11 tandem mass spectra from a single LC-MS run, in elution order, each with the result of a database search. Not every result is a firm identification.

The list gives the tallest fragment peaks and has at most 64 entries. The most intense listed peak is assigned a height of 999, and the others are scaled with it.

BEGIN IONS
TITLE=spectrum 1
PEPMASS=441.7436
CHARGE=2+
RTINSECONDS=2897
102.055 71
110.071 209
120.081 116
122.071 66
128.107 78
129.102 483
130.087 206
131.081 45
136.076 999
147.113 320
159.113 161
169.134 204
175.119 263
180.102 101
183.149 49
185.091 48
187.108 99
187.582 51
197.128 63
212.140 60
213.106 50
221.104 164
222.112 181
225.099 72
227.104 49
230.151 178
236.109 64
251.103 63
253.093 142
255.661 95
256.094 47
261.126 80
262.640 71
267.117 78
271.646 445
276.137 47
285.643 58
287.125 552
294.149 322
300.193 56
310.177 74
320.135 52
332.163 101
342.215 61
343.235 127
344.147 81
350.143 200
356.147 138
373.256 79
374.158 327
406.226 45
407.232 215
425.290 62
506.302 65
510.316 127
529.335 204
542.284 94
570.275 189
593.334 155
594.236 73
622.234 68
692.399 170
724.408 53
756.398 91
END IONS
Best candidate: ASDVHVVR - 0.75
Interpreted peaks: 110.071: immonium H | 131.081: a2 | 175.119: y1 | 255.661: y4 2+ | 256.094: b3-H2O | 373.256: y3 | 406.226: y7 2+ | 510.316: y4 | 724.408: y6

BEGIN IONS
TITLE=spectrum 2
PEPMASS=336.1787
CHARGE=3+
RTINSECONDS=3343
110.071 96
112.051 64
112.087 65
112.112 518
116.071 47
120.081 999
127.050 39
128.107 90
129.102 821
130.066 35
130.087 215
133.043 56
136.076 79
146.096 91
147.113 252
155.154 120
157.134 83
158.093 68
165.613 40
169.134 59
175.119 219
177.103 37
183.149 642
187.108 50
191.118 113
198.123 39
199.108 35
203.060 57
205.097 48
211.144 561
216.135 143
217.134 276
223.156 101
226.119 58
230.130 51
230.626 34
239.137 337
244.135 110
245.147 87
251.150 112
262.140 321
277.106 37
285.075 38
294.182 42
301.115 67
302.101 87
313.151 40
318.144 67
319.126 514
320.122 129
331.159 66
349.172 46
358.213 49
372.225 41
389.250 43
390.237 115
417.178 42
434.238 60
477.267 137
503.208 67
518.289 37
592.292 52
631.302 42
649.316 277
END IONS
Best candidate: (+26)-IAFGDSKDK - 0.85
Interpreted peaks: 112.112: a1 | 120.081: immonium F | 129.102: y1-H2O | 130.087: y1-NH3 | 147.113: y1 | 177.103: int FG-CO | 183.149: a2 | 187.108: y3-NH3 2+ | 198.123: int SK-H2O | 205.097: int FG | 211.144: b2 | 216.135: int SK | 230.130: y4-H2O 2+ | 230.626: y4-NH3 2+ | 239.137: y4 2+ | 262.140: y2 | 313.151: int DSK-H2O | 331.159: int DSK | 358.213: b3 | 372.225: y3-H2O | 390.237: y3 | 477.267: y4 | 592.292: y5 | 631.302: y6-H2O | 649.316: y6

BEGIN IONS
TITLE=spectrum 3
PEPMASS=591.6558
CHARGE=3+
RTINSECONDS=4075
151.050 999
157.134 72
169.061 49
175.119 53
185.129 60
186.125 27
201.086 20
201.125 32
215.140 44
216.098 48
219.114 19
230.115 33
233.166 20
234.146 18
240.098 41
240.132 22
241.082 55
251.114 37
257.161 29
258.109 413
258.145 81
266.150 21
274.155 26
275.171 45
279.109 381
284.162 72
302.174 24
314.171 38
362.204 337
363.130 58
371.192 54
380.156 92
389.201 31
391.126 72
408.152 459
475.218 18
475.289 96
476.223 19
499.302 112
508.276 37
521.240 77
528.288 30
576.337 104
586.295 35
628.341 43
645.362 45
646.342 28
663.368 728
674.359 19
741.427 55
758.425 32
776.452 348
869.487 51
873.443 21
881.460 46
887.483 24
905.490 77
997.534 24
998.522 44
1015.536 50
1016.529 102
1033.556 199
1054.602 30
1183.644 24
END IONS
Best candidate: IAELYEK(cam)QLEPQVR - 0.40
Interpreted peaks: 157.134: a2 | 175.119: y1 | 185.129: b2 | 257.161: y2-NH3 | 314.171: b3 | 499.302: y4 | 628.341: y5 | 741.427: y6 | 869.487: y7 | 1054.602: y8 | 1183.644: y9

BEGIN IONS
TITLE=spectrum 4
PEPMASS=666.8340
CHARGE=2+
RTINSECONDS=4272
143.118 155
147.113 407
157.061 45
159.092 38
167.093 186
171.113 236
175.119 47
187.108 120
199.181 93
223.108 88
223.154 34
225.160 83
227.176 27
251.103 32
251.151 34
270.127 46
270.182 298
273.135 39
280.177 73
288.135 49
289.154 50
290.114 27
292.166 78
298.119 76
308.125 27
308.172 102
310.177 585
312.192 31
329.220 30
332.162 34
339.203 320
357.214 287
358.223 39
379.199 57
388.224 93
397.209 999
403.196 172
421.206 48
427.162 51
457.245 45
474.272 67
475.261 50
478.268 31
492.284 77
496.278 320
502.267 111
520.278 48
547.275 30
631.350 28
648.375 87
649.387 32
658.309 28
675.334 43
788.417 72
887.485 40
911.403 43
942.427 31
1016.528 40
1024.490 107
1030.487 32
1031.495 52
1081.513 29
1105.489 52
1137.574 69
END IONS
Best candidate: EWEVIQEEAAK via the M+1 peak - 0.85
Interpreted peaks: 147.113: y1 | 159.092: immonium W | 288.135: a2 | 298.119: b2-H2O | 427.162: b3-H2O | 547.275: y5 | 658.309: y6-NH3 | 675.334: y6 | 788.417: y7 | 887.485: y8 | 1016.528: y9

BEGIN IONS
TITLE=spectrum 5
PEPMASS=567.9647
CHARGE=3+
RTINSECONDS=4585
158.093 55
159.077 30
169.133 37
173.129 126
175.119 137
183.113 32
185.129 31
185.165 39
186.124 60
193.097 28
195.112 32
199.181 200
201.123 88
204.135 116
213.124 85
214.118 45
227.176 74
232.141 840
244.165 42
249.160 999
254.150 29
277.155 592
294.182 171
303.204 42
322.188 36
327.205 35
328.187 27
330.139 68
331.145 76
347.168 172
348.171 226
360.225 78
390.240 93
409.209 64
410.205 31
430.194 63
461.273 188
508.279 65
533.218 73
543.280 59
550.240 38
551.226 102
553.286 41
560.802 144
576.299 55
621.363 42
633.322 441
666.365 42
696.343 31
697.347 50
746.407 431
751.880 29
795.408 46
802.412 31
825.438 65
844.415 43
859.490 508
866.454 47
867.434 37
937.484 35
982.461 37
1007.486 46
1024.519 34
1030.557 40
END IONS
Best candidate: unknown

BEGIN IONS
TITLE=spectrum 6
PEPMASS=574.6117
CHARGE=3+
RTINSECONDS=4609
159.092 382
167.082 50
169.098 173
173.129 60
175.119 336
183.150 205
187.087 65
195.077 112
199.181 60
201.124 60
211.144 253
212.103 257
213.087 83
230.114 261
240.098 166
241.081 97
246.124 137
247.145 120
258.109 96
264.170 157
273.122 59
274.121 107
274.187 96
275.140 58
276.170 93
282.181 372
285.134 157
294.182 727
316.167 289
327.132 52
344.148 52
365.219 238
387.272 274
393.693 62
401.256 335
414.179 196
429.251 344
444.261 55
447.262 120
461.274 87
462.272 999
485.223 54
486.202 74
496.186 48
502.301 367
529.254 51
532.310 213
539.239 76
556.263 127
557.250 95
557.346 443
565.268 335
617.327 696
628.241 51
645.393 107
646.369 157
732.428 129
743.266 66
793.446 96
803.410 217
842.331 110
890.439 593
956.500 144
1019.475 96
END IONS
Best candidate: FHEPSEDFSLASNIK via the M+1 peak - 0.90
Interpreted peaks: 285.134: b2 | 414.179: b3 | 461.274: y4 | 486.202: b8-H2O 2+ | 532.310: y5 | 645.393: y6 | 732.428: y7 | 842.331: b7

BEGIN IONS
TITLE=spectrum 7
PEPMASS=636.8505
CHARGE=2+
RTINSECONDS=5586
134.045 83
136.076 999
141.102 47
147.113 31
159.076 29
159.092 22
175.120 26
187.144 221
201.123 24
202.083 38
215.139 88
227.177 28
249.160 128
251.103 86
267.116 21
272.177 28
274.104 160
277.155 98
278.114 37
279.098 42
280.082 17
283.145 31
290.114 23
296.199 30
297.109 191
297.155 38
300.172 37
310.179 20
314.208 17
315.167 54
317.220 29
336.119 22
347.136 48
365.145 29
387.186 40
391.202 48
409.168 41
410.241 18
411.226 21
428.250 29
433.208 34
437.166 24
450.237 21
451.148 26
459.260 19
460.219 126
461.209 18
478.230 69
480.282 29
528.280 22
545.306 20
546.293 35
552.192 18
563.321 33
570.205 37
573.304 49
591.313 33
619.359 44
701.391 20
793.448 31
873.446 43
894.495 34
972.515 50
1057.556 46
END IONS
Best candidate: TLYTALEYGLK via the M+1 peak - 0.75
Interpreted peaks: 136.076: immonium Y | 147.113: y1 | 187.144: a2 | 215.139: b2 | 317.220: y3 | 480.282: y4 | 591.313: y5-H2O | 793.448: y7 | 894.495: y8 | 1057.556: y9

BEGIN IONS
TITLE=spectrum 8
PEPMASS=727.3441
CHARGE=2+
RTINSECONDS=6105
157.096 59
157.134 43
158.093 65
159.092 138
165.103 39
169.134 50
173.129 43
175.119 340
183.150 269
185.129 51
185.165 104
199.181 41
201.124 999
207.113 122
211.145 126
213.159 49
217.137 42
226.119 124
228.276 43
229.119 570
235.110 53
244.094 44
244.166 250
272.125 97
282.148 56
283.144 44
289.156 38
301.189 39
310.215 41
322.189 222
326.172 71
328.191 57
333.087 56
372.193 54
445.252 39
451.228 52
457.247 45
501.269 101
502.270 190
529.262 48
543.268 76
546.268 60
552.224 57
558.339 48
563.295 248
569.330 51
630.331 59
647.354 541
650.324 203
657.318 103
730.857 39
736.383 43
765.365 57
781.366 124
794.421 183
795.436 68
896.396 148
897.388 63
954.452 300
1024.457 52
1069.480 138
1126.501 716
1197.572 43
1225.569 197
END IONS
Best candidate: DIVGDC(cam)FPVEFR - 0.75
Interpreted peaks: 157.096: int VG | 158.093: y1-NH3 | 175.119: y1 | 185.165: int IV-CO | 201.124: a2 | 213.159: int IV | 229.119: b2 | 272.125: int VGD | 322.189: y2 | 326.172: int PVE | 328.191: b3 | 333.087: int GDC(cam) | 451.228: y3 | 630.331: y5-NH3 | 647.354: y5 | 794.421: y6 | 954.452: y7 | 1069.480: y8 | 1126.501: y9 | 1225.569: y10

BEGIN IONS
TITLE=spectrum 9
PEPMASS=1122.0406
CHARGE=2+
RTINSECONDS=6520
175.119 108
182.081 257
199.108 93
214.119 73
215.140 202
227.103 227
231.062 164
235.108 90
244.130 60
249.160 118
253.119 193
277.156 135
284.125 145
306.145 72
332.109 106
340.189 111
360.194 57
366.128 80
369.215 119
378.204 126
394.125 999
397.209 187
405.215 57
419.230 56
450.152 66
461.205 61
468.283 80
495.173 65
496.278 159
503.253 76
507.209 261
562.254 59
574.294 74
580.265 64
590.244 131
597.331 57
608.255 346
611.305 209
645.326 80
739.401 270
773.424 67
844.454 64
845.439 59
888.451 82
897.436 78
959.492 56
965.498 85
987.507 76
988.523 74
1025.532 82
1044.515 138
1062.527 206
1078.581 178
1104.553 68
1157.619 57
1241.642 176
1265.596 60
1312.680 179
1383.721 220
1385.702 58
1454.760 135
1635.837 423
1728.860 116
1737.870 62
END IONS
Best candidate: DDYLTPEGLVDKPELYAAAY - 0.90
Interpreted peaks: 182.081: y1 | 214.119: int AAA | 231.062: b2 | 235.108: y2-H2O | 253.119: y2 | 284.125: int PEG | 306.145: y3-H2O | 340.189: int PEL | 360.194: int YLT-H2O | 366.128: a3 | 378.204: int YLT | 394.125: b3 | 397.209: int PEGL | 419.230: int LYAA | 468.283: int KPEL | 496.278: int PEGLV | 503.253: int PELY | 507.209: b4 | 580.265: a5 | 590.244: b5-H2O | 608.255: b5 | 611.305: int PEGLVD | 645.326: int PELYAA | 897.436: y8 | 1025.532: y9 | 1635.837: y15

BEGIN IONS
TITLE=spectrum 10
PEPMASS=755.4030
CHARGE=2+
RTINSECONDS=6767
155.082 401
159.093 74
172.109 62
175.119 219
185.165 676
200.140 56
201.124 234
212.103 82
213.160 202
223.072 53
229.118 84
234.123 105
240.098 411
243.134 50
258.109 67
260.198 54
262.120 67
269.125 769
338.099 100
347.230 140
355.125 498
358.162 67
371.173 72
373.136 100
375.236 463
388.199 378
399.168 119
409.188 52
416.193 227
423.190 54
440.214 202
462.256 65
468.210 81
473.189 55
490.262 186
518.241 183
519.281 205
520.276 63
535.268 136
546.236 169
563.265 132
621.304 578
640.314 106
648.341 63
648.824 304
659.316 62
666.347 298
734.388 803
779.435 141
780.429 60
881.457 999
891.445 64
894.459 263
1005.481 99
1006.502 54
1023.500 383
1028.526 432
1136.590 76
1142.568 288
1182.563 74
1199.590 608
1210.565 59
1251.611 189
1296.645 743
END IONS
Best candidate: VLPGNFFIMDSLR via the M+1 peak - 0.99
Interpreted peaks: 155.082: int PG | 175.119: y1 | 185.165: a2 | 201.124: int SL | 213.160: b2 | 234.123: int NF-CO | 262.120: int NF | 269.125: int PGN | 375.236: y3 | 409.188: int NFF | 416.193: int PGNF | 490.262: y4 | 563.265: int PGNFF | 621.304: y5 | 640.314: y11-NH3 2+ | 648.824: y11 2+ | 734.388: y6 | 881.457: y7 | 1028.526: y8 | 1142.568: y9 | 1182.563: y10-NH3 | 1199.590: y10 | 1296.645: y11

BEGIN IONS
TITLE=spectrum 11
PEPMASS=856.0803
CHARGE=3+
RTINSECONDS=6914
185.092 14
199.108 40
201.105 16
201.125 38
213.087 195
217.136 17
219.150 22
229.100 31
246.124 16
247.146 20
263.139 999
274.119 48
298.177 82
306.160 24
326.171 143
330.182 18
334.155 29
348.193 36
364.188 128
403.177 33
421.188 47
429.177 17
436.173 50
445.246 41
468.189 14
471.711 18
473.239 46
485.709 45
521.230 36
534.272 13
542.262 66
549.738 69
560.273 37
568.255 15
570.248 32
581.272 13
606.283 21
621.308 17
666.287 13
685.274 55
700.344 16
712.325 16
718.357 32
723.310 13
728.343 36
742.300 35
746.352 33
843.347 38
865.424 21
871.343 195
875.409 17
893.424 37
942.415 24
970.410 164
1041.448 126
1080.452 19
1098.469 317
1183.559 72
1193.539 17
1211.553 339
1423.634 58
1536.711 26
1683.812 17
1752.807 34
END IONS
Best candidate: (+26)-MAFGHDGEVAGLPDIFSWFVTPF - 0.80
Interpreted peaks: 185.092: int PD-CO | 199.108: int TP | 201.105: a2 | 201.125: int VT | 213.087: int PD | 219.150: int FV-CO | 229.100: b2 | 246.124: int SW-CO | 247.146: int FV | 263.139: y2 | 274.119: int SW | 298.177: int VTP | 306.160: int WF-CO | 326.171: int LPD | 330.182: int IFS-H2O | 334.155: int WF | 348.193: int IFS | 364.188: y3 | 403.177: int FSW-H2O | 421.188: int FSW | 436.173: b8 2+ | 445.246: y4-H2O | 473.239: int PDIF | 485.709: b9 2+ | 521.230: b10 2+ | 534.272: int IFSW | 549.738: b11 2+ | 560.273: int PDIFS | 568.255: int FSWF | 570.248: b5 | 606.283: b12 2+ | 685.274: b6 | 712.325: b14 2+ | 742.300: b7 | 746.352: int PDIFSW | 843.347: a8 | 865.424: y7-H2O | 871.343: b8 | 942.415: a9 | 970.410: b9 | 1041.448: b10 | 1080.452: b11-H2O | 1098.469: b11 | 1183.559: a12 | 1193.539: b12-H2O | 1211.553: b12 | 1423.634: b14 | 1536.711: b15 | 1752.807: b17-H2O

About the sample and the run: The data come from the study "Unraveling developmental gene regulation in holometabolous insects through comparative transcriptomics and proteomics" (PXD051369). Material from Bombyx mori was analysed. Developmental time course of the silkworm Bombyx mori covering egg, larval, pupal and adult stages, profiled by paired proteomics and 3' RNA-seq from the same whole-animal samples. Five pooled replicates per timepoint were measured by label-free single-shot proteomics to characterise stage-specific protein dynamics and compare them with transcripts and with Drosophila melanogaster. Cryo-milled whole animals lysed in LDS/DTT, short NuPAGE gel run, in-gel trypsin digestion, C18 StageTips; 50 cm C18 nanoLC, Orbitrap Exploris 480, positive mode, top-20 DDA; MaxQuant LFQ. Conditions of this sample: material: whole animal; time: egg, freshly laid (white); stage: egg. Protease used: trypsin. The instrument was Orbitrap Exploris 480, and the fragmentation method was HCD.